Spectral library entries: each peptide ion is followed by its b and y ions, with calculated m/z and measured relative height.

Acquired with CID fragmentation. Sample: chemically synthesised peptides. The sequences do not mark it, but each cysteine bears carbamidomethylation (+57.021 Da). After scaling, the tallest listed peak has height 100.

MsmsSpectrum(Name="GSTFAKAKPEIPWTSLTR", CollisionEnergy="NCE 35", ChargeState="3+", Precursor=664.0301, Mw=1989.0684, ms2=[(195.129, 1, "y3^2+"), (246.108, 1, "b3"), (276.167, 1, "y2"), (332.177, 1, "b7^2+"), (382.208, 1, "y6^2+"), (389.251, 1, "y3"), (393.177, 1, "b4"), (396.224, 1, "b8^2+"), (430.735, 35, "y7^2+"), (444.751, 1, "b9^2+"), (464.214, 3, "b5"), (476.283, 9, "y4"), (487.277, 4, "y8^2+"), (509.272, 2, "b10^2+"), (551.798, 10, "y9^2+"), (565.814, 14, "b11^2+"), (577.330, 23, "y5"), (592.309, 2, "b6"), (600.325, 15, "y10^2+"), (614.340, 6, "b12^2+"), (699.891, 8, "y12^2+"), (707.380, 5, "b13^2+"), (757.904, 4, "b14^2+"), (763.410, 24, "y6"), (763.938, 24, "y13^2+"), (791.441, 6, "b8"), (799.457, 15, "y14^2+"), (801.420, 2, "b15^2+"), (857.962, 2, "b16^2+"), (860.462, 100, "y7"), (872.991, 10, "y15^2+"), (888.494, 1, "b9"), (908.486, 3, "b17^2+"), (923.515, 3, "y16^2+"), (973.547, 4, "y8"), (1017.536, 3, "b10"), (1102.589, 2, "y9"), (1130.620, 24, "b11"), (1199.642, 4, "y10"), (1327.737, 1, "y11"), (1398.774, 1, "y12"), (1413.753, 1, "b13"), (1714.916, 1, "b16")])

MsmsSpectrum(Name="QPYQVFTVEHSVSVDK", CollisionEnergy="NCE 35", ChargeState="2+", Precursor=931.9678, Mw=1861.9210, ms2=[(262.140, 4, "y2"), (361.208, 11, "y3"), (389.182, 18, "b3"), (448.240, 11, "y4"), (500.259, 27, "y9^2+"), (517.241, 9, "b4"), (547.309, 12, "y5"), (615.301, 10, "b10^2+"), (616.309, 17, "b5"), (634.341, 26, "y6"), (658.817, 1, "b11^2+"), (708.351, 15, "b12^2+"), (763.377, 3, "b6"), (771.400, 44, "y7"), (801.402, 37, "b14^2+"), (819.412, 66, "y14^2+"), (858.915, 13, "b15^2+"), (864.425, 7, "b7"), (867.938, 100, "y15^2+"), (900.442, 81, "y8"), (963.493, 12, "b8"), (999.511, 20, "y9"), (1092.536, 5, "b9"), (1100.558, 28, "y10"), (1229.595, 7, "b10"), (1247.627, 67, "y11"), (1316.627, 17, "b11"), (1346.695, 19, "y12"), (1415.695, 1, "b12"), (1474.754, 6, "y13"), (1502.727, 10, "b13"), (1637.817, 6, "y14"), (1716.823, 7, "b15"), (1734.870, 1, "y15")])

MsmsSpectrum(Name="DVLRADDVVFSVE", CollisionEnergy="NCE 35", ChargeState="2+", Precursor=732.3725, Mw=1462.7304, ms2=[(247.129, 9, "y2"), (328.187, 1, "b3"), (334.161, 17, "y3"), (442.727, 1, "b8^2+"), (481.229, 43, "y4"), (484.288, 3, "b4"), (492.261, 8, "b9^2+"), (555.325, 1, "b5"), (565.796, 20, "b10^2+"), (580.298, 19, "y5"), (609.312, 24, "b11^2+"), (625.325, 2, "y11^2+"), (658.846, 30, "b12^2+"), (670.352, 5, "b6"), (674.859, 1, "y12^2+"), (679.366, 3, "y6"), (785.379, 5, "b7"), (794.393, 2, "y7"), (884.447, 40, "b8"), (909.420, 1, "y8"), (980.457, 2, "y9"), (983.516, 100, "b9"), (1130.584, 56, "b10"), (1136.558, 1, "y10"), (1217.616, 24, "b11"), (1249.642, 1, "y11"), (1316.684, 4, "b12")])

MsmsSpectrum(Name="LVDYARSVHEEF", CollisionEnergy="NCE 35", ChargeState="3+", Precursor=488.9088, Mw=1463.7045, ms2=[(166.086, 3, "y1"), (213.160, 6, "b2"), (281.119, 1, "y4^2+"), (295.129, 1, "y2"), (328.187, 1, "b3"), (374.169, 1, "y6^2+"), (403.214, 1, "b7^2+"), (424.171, 1, "y3"), (452.220, 1, "y7^2+"), (521.277, 1, "b9^2+"), (561.230, 1, "y4"), (562.287, 1, "b5"), (569.270, 5, "y9^2+"), (585.799, 1, "b10^2+"), (626.783, 100, "y10^2+"), (650.320, 7, "b11^2+"), (660.299, 1, "y5"), (676.318, 7, "y11^2+"), (718.388, 1, "b6"), (747.331, 1, "y6"), (805.420, 1, "b7"), (903.432, 1, "y7"), (904.489, 1, "b8"), (974.469, 1, "y8"), (1252.559, 1, "y10")])